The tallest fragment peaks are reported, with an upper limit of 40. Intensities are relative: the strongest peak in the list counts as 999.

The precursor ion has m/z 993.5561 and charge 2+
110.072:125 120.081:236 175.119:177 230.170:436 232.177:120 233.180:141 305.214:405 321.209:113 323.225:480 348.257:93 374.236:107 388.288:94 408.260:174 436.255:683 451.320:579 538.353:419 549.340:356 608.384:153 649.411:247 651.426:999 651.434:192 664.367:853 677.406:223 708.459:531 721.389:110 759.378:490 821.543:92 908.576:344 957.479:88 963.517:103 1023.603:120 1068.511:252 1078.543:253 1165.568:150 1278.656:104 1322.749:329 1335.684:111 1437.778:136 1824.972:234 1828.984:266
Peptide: [+304.2071]-MLN[+0.9840]GLEDSIGLSK[+304.2071]
Estimated confidence: high, 99%
Modifications: a TMTpro tag on the N-terminus, deamidation on N3 and a TMTpro tag on K13
Calculated mass: 1985.1000 Da
Cleavages seen: 11 of 12
From protein: Leucine-rich PPR motif-containing protein, mitochondrial (LRPPRC, P42704)
Position in protein: 1164-1176
Neutral mass: 1985.098 Da
What each peak is: 305.214 -> cleaved tag; 408.260 -> a1; 436.255 -> b1; 451.320 -> y1; 538.353 -> y2; 549.340 -> b2; 651.434 -> y3; 664.367 -> b3; 708.459 -> y4; 721.389 -> b4; 821.543 -> y5; 908.576 -> y6; 963.517 -> b6; 1023.603 -> y7; 1078.543 -> b7; 1165.568 -> b8; 1278.656 -> b9; 1322.749 -> y10; 1335.684 -> b10; 1437.778 -> y11

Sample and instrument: The biological material was derived from Homo sapiens. Protease: trypsin. Instrument of acquisition: Q Exactive HF-X. Charge deconvolution was applied to those fragments whose charge was readable.